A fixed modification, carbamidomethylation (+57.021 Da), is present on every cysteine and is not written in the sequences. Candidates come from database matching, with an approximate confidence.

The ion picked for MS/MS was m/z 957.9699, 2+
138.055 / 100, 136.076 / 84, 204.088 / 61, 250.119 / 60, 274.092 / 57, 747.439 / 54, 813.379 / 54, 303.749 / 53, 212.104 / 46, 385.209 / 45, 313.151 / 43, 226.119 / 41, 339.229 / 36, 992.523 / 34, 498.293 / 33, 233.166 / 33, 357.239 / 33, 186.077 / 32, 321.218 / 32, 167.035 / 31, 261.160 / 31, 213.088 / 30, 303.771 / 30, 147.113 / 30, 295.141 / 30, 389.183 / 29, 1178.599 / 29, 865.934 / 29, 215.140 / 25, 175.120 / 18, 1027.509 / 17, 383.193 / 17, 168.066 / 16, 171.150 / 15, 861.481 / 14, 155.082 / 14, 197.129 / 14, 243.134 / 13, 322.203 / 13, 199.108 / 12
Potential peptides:
  NYPNTFWMNPQYVIK, probability 90%
Elemental formula: C91H127N21O23S | Mass error: +6.2 ppm | Intensity explained: 29%
Fragment assignments: 136.076: Imm-Y | 147.113: y1 | 250.119: a2 | 295.141: int. PNT-H2O | 313.151: int. PNT | 389.183: int. PQY | 747.439: y6 | 861.481: y7 | 992.523: y8 | 1178.599: y9

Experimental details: The sample comes from Equus caballus. Conditions of this sample: material: dental pulp of cheek tooth; extract: guanidine hydrochloride extract. The proteins underwent trypsin digestion. Instrument of acquisition: Q Exactive HF.